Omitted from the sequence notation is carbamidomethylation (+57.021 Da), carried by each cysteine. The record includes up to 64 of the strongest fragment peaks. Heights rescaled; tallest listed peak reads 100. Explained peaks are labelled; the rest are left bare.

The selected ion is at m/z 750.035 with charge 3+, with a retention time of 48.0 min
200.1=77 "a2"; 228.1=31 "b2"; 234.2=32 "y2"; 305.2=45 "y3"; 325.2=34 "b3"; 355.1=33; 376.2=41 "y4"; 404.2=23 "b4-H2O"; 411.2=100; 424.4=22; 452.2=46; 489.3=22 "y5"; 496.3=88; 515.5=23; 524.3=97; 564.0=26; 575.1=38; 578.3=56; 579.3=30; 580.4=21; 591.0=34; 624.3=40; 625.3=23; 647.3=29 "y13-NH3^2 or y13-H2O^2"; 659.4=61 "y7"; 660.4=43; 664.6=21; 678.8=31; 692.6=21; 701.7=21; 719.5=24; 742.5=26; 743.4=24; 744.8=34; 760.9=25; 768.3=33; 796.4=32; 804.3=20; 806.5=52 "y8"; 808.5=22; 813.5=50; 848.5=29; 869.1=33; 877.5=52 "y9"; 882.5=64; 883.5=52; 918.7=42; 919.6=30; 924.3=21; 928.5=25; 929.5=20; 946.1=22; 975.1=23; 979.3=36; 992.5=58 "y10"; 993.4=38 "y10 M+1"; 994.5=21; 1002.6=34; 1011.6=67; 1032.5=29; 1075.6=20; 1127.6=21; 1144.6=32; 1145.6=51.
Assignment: NLPPSAVGDSGNFDAM[Oxidation]GLLAASK
Confidence: 99%
Competing matches: none found
Modified residues: oxidation on M16
Explained intensity: 25%
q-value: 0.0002
Observed mass: 2247.083 Da
Order not shown by the fragments: N1-L2, P4-F13, G17-L18, S22-K23

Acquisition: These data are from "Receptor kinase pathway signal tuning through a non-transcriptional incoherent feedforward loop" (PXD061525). The sample material stems from Arabidopsis thaliana. Protease: trypsin. Acquired on Orbitrap Fusion. The fragment scans are low resolution (about ±0.5 m/z).